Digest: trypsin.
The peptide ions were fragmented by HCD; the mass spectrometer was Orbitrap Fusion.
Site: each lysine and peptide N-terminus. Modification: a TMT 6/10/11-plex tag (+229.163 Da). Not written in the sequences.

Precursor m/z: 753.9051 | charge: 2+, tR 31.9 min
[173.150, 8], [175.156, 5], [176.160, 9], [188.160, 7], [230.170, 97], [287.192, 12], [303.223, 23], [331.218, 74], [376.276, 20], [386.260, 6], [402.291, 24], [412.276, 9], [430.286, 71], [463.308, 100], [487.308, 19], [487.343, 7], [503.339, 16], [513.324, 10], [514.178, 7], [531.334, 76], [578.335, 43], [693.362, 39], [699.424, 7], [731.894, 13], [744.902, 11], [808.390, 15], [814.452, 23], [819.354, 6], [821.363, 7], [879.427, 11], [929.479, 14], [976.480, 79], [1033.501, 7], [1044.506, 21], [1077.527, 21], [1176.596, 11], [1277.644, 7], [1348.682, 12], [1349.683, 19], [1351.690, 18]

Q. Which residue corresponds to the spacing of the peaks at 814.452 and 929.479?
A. Taking the difference yields 115.027, in agreement with aspartate (D), residue mass 115.027.

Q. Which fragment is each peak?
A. y(2) 463.308 | intact tag 230.170 | y(7) 976.480 | b(3) 531.334 | b(1) 331.218 | b(2) 430.286 | y(3) 578.335 | y(4) 693.362 | a(2) 402.291 | a(1) 303.223 | b(6) 814.452 | b(8) 1044.506 | y(8) 1077.527 | y(1) 376.276 | a(3) 503.339 | y(5) 808.390 | b(7) 929.479 | prec-H2O^2+ 744.902 | y(9) 1176.596 | y(6) 879.427 | b(3)-H2O 513.324 | b(2)-H2O 412.276 | internal PADDD 514.178 | b(5) 699.424

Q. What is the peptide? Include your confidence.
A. {"TVTPADDDSK": "99%"}

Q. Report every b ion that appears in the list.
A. b1, b2, b3, b5, b6, b7 and b8.

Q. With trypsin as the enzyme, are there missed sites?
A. No site was missed.

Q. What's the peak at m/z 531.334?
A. The annotation at m/z 531.334 is b(3), which stands for the first 3 residues (TVT), charge 1+.